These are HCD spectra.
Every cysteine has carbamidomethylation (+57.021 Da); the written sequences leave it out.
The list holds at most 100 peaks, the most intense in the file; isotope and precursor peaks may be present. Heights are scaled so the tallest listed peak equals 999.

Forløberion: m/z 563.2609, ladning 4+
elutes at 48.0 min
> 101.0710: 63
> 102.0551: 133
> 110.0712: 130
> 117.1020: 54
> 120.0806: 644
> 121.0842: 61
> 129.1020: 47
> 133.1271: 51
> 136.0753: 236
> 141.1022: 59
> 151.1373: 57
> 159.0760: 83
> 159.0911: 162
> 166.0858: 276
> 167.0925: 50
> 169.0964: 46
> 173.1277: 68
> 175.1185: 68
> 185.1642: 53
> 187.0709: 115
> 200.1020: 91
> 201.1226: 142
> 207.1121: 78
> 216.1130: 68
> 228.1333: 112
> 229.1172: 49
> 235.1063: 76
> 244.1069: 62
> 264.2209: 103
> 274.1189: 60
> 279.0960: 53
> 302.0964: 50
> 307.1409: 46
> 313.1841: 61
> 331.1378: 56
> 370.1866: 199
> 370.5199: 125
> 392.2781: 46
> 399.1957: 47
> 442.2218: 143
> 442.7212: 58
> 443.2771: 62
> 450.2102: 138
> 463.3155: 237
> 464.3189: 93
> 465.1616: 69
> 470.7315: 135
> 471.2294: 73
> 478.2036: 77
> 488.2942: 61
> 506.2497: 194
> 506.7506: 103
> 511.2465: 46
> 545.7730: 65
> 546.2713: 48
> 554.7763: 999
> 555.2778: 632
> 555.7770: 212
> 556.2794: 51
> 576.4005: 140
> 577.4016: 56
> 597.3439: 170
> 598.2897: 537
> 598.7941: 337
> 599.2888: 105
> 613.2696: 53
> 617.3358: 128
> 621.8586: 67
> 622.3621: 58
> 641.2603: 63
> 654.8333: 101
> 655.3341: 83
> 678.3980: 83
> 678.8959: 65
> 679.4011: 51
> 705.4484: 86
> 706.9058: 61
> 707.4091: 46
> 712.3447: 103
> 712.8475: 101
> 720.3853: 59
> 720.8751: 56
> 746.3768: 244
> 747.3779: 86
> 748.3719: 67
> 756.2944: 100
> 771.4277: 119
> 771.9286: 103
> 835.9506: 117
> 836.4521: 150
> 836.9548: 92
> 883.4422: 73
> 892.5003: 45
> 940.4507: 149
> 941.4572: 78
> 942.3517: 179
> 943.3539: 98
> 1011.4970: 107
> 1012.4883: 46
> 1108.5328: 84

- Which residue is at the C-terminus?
  Glycine, G.

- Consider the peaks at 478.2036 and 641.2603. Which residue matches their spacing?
  Difference 163.0567, in line with tyrosine (Y) (residue mass 163.0633).

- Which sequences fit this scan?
  FSGWYDADLSPAGHEEAKRGG
Probability: 99%

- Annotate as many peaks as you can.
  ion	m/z
imm. E	102.0551
imm. H	110.0712
imm. F	120.0806
imm. F isotope	121.0842
imm. Y	136.0753
PA-CO internal	141.1022
DA-CO internal	159.0760
imm. W	159.0911
PA internal	169.0964
LS-CO internal	173.1277
DA internal	187.0709
LS internal	201.1226
a2+	207.1121
GW-CO internal	216.1130
DL internal	229.1172
b2+	235.1063
GW internal	244.1069
b3-H2O+	274.1189
YD internal	279.0960
DAD internal	302.0964
SGW internal	331.1378
y11+++	370.1866
y11+++ isotope	370.5199
y12+++	399.1957
y8++	442.2218
y8++ isotope	442.7212
a4+	450.2102
YDAD internal	465.1616
y9++	470.7315
y9++ isotope	471.2294
b4+	478.2036
y5+	488.2942
y10++	506.2497
y10++ isotope	506.7506
y11-H2O++	545.7730
y11-H2O++ isotope	546.2713
y11++	554.7763
y11++ isotope	555.2778
y11++ 2nd isotope	555.7770
y11++ 3rd isotope	556.2794
y12++	598.2897
y12++ isotope	598.7941
a5+	613.2696
y6+	617.3358
b5+	641.2603
y13++	654.8333
y13++ isotope	655.3341
y14++	712.3447
y14++ isotope	712.8475
y7+	746.3768
y7+ isotope	747.3779
b6+	756.2944
y8+	883.4422
y9+	940.4507
y9+ isotope	941.4572
b8+	942.3517
b8+ isotope	943.3539
y10+	1011.4970
y11+	1108.5328